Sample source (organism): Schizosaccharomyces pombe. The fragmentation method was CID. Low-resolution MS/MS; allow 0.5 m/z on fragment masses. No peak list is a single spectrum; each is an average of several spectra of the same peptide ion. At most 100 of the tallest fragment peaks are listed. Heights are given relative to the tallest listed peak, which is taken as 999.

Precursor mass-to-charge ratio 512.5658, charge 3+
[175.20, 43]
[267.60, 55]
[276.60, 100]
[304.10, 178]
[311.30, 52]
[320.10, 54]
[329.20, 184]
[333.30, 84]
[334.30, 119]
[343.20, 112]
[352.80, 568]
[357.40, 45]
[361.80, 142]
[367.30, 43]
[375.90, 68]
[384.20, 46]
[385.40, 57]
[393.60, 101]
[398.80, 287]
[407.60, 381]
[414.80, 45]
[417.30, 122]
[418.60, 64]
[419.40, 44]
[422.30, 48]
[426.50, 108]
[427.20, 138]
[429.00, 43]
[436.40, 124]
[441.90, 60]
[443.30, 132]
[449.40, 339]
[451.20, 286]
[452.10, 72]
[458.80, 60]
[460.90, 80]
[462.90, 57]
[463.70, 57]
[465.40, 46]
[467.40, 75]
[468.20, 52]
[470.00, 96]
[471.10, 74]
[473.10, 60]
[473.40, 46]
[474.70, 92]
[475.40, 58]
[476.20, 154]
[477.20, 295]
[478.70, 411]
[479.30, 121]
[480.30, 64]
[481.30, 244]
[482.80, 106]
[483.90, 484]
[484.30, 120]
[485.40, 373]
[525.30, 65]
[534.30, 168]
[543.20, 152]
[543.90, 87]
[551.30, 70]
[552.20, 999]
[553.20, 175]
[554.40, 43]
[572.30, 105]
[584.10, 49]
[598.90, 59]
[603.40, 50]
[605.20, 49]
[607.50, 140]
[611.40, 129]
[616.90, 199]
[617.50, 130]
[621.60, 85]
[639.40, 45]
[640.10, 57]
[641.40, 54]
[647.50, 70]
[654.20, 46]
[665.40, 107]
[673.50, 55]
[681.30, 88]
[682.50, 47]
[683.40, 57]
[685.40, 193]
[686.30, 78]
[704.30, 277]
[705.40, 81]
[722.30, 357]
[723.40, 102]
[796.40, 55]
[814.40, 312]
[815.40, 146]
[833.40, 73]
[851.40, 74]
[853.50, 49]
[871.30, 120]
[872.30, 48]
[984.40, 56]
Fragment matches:
ion	m/z
y1	175.20
y2	304.10
y3	451.20
y4	552.20
y4(2+)	276.60
y5	665.40
y5(2+)	333.30
y6	722.30
y6(2+)	361.80
y7	851.40
y7(2+)	426.50
y8(2+)	482.80
b5	572.30
b6	685.40
b6(2+)	343.20
b7	814.40
b7(2+)	407.60
b8	871.30
b8(2+)	436.40
b9	984.40
b10(2+)	543.20
b11(2+)	616.90
b12(2+)	681.30
y6-H2O	704.30
y6-H2O(2+)	352.80
y7-H2O	833.40
y7-H2O(2+)	417.30
b6-H2O(2+)	334.30
b7-H2O(2+)	398.80
b8-H2O(2+)	427.20
b9-H2O(2+)	483.90
b10-H2O(2+) or y4-H2O	534.30
y3 M+1	452.10
y4 M+1	553.20
b6 M+1	686.30
y6-H2O M+1	705.40
y6 M+1	723.40
b7 M+1	815.40
b8 M+1	872.30
Suggested sequence: TAHM(ox)DLEGLTM(ox)ER
Assignment confidence: very high, 99%
Modifications: oxidation on M4 and oxidation on M11 | Molecular formula: C61H102N18O24S2 | Share of listed intensity explained: 57% | Cleavages seen: 8 of 12 | Protein: Argininosuccinate synthase (arg12, O94354) | Residues: 291-303